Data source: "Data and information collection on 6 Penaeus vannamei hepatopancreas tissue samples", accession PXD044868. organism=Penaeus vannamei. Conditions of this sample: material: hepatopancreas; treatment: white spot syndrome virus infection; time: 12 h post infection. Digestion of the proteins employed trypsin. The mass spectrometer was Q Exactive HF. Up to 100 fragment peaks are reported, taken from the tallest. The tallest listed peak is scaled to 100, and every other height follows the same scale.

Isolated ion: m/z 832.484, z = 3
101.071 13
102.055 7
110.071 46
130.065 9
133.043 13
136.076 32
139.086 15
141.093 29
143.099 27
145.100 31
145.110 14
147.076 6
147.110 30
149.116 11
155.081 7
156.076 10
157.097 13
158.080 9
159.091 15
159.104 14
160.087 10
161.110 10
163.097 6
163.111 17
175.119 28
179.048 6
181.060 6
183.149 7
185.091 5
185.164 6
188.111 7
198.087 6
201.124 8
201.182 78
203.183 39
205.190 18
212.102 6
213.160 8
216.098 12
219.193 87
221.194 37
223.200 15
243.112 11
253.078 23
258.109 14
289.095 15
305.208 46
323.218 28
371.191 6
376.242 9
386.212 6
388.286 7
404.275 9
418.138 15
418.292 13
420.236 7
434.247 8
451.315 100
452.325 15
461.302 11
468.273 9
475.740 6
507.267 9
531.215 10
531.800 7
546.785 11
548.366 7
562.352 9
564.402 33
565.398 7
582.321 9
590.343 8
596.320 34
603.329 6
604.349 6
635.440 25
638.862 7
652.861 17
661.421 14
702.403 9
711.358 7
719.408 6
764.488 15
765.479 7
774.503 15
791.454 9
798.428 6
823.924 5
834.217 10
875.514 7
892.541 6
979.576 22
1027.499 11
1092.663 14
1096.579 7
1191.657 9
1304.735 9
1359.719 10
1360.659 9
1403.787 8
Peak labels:
| m/z | ion |
|---|---|
| 451.315 | y1 +K[iTRAQ8plex] |
| 564.402 | y2 +L |
| 635.440 | y3 +A |
| 764.488 | y4 +E |
| 892.541 | y5 +Q |
| 979.576 | y6 +S |
| 1092.663 | y7 +L |
| 661.421 | b3 +VK[iTRAQ8plex]E |
| 774.503 | b4 +I |
| 531.800 | b6^2 +C[Carbamidomethyl]Q |
| 596.320 | b7^2 +E |
| 1304.735 | b8 +L |
| 652.861 | b8^2 |
| 1403.787 | b9 +V |
| 702.403 | b9^2 |
| 875.514 | y5-NH3 |
| 371.191 | QEL internal |
| 418.138 | C[Carbamidomethyl]QE internal |
| 101.071 | imm. Q |
| 102.055 | imm. E |
| 133.043 | imm. C(cam) |
Rank 1: VK[iTRAQ8plex]EIC[Carbamidomethyl]QELVLSQEALK[iTRAQ8plex] (very high)
PTMs: an iTRAQ 8-plex tag on K2, carbamidomethylation on C5 and an iTRAQ 8-plex tag on K16 | Chemical formula: C96[13C]14H191N27[15N]2O33S | Calculated monoisotopic mass: 2494.4290 Da | Explained intensity: 25% | Cleavages seen: 12 of 15 | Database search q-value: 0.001 | Protein match: Phosphotransferase (C7M84_004517, A0A423TKA2) | Location: 6-21 | Observed mass: 2494.430 Da